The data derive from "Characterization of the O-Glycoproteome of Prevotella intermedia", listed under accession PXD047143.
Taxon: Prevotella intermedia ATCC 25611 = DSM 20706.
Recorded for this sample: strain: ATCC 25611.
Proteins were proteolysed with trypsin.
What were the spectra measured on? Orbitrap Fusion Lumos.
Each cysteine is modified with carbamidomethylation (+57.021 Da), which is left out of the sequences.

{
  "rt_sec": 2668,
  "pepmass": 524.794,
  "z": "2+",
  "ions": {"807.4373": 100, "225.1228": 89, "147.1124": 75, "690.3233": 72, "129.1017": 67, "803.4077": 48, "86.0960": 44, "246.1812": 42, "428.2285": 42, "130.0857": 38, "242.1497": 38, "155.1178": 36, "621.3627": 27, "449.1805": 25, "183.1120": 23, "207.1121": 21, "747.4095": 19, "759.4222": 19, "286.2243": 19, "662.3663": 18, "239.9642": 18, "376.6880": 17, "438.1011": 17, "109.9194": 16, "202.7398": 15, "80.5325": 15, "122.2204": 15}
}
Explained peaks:
| m/z | ion |
|---|---|
| 86.0960 | L/I immonium |
| 129.1017 | y(1)-H2O |
| 130.0857 | y(1)-NH3 |
| 147.1124 | y(1) |
| 225.1228 | b(2)-NH3 |
| 242.1497 | b(2) |
| 246.1812 | y(2) |
| 428.2285 | b(3) |
| 449.1805 | internal WFD |
| 621.3627 | y(5) |
| 690.3233 | b(5) |
| 803.4077 | b(6) |
| 807.4373 | y(6) |
Possible sequences:
- [Delta:H(2)C(2)]-SKWFDIVK (highly likely)
PTMs: an acetaldehyde adduct on the N-terminus
Share of listed intensity explained: 72%
Bonds covered: 5 of 7
Measured neutral mass: 1047.573 Da